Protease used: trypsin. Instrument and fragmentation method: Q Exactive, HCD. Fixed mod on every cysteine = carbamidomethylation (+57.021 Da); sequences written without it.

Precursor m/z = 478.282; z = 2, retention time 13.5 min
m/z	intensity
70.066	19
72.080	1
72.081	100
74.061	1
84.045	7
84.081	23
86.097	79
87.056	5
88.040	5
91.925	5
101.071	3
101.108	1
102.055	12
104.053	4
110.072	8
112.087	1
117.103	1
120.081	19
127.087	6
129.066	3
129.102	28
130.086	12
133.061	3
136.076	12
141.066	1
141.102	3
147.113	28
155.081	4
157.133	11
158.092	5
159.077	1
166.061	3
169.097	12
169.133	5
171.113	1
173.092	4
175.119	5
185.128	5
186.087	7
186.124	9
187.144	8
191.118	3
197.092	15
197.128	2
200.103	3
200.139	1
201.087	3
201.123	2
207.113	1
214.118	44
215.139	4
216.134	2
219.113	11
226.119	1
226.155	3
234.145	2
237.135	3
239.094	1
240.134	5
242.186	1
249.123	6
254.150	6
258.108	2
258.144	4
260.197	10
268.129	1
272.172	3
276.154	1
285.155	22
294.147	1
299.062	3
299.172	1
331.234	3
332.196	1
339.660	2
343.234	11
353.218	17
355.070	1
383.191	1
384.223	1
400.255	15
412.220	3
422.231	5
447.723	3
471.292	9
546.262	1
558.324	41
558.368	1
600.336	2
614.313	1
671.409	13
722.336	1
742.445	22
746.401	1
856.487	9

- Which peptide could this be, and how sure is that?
  VNAISAGPVK (confidence 0.99)

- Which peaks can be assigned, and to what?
  70.066	imm. P
72.081	imm. V
84.081	imm. K-NH3
86.097	imm. L/I
87.056	imm. N
101.071	internal AG-CO
101.108	imm. K
127.087	internal GP-CO
129.066	internal AG
129.102	y1-H2O
130.086	y1-NH3
141.066	internal SA-H2O
147.113	y1
155.081	internal GP
157.133	internal AI-CO
158.092	internal NA-CO
159.077	internal SA
169.133	internal PV-CO
185.128	internal AI
186.087	internal NA
186.124	a2
197.092	b2-NH3
197.128	internal PV
201.123	internal IS
214.118	b2
226.119	internal AGP
254.150	internal GPV
268.129	b3-NH3
285.155	b3
299.172	internal NAI
343.234	y3
400.255	y4
471.292	y5
558.324	y6
671.409	y7
742.445	y8
856.487	y9